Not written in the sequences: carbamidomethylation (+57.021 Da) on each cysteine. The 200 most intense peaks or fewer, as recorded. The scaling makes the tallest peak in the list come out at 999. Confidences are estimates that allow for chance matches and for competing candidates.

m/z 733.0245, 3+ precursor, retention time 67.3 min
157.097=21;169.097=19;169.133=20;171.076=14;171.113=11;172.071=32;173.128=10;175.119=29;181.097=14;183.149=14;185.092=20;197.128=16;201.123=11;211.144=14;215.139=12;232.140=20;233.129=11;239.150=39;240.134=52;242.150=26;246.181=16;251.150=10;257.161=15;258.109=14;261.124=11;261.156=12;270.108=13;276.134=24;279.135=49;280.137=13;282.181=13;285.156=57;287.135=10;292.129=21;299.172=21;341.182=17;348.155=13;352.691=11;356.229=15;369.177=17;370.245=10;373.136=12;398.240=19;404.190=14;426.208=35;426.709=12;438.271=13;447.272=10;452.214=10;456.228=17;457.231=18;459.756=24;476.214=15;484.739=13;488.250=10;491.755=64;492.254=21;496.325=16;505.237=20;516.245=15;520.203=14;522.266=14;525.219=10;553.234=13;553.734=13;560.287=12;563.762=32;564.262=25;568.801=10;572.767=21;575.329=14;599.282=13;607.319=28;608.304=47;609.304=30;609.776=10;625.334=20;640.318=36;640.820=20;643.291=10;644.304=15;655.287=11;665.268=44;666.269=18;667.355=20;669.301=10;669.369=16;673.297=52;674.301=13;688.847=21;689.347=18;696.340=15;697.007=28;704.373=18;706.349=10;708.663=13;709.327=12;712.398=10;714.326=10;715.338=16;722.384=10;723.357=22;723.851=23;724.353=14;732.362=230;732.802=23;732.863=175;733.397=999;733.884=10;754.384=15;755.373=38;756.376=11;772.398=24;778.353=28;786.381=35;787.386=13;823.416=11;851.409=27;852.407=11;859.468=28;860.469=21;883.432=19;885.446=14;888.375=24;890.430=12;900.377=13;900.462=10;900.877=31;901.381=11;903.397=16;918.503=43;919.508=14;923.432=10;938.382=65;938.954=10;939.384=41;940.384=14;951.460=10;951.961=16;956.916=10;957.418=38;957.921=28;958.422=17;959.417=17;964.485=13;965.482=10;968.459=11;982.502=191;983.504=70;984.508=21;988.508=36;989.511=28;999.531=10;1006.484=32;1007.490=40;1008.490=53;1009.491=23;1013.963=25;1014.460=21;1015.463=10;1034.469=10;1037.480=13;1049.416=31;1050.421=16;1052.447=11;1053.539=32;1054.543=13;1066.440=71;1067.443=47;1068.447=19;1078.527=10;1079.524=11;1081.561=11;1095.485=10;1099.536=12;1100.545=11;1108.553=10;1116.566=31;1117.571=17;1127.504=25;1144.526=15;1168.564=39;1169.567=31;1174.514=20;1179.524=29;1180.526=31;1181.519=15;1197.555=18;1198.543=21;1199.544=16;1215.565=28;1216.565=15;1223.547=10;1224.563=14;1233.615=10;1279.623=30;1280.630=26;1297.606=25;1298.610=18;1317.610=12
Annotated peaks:
- 279.135: y2 +M[Oxidation]I
- 673.297: y5 +HQE
- 786.381: y6 +I
- 885.446: y7 +V
- 982.502: y8 +P
- 491.755: y8 2+
- 1053.539: y9 +A
- 1168.564: y10 +D
- 1297.606: y11 +E
- 257.161: b2 +QK
- 625.334: b6
- 772.398: b7 +F
- 900.462: b8 +Q
- 1144.526: b10 +ED
- 572.767: b10 2+
- 1215.565: b11 +A
- 706.349: b13 2+ +PV
- 215.139: y2-CH4SO
- 261.124: y2-H2O
- 655.287: y5-H2O
- 722.384: y6-CH4SO
- 918.503: y8-CH4SO
- 964.485: y8-H2O
- 459.756: y8-CH4SO 2+
- 1233.615: y11-CH4SO
- 778.353: y13-NH3 2+
- 239.150: b2-H2O
- 240.134: b2-NH3
- 169.097: b3-NH3 2+
- 452.214: b4-NH3
- 607.319: b6-H2O
- 608.304: b6-NH3
- 754.384: b7-H2O
- 755.373: b7-NH3
- 883.432: b8-NH3
- 1127.504: b10-NH3
- 563.762: b10-H2O 2+
- 1197.555: b11-H2O
- 1198.543: b11-NH3
- 599.282: b11-H2O 2+
- 951.460: b17-NH3 2+
- 270.108: int(PDG)
- 341.182: int(KPD)
- 369.177: int(PDGV)
- 373.136: int(QED)
- 447.272: int(PVIH)
- 516.245: int(PDGVF)
- 520.203: int(FQED)
- 575.329: int(PVIHQ)
- 644.304: int(PDGVFQ)
- 704.373: int(PVIHQE)
- 280.137: y2 iso1
- 492.254: y8 2+ iso1
- 564.262: b10-H2O 2+ iso1
- 609.304: b6-NH3 iso1
- 674.301: y5 iso1
- 756.376: b7-NH3 iso1
- 787.386: y6 iso1
- 919.508: y8-CH4SO iso1
- 951.961: b17-NH3 2+ iso1
- 965.482: y8-H2O iso1
- 983.504: y8 iso1
- 984.508: y8 iso2
- 1054.543: y9 iso1
- 1169.567: y10 iso1
- 1199.544: b11-NH3 iso1
- 1216.565: b11 iso1
- 1298.610: y11 iso1
ID: QKPDGVFQEDAPVIHQEM[Oxidation]I [near certain]
Calculated mass: 2196.0521 Da
Bonds covered: 11 of 18
Source protein: Complement C3 (C3, P01024)
Specificity: one end was not made by the enzyme
Order not shown by the fragments: Q1-K2, P3-V6, H15-E17, M18-I19

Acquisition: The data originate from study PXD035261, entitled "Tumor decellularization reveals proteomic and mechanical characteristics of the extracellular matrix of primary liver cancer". Derived from Homo sapiens. For digestion, trypsin was used. Mass spectrometer Orbitrap Fusion Lumos, fragmentation HCD.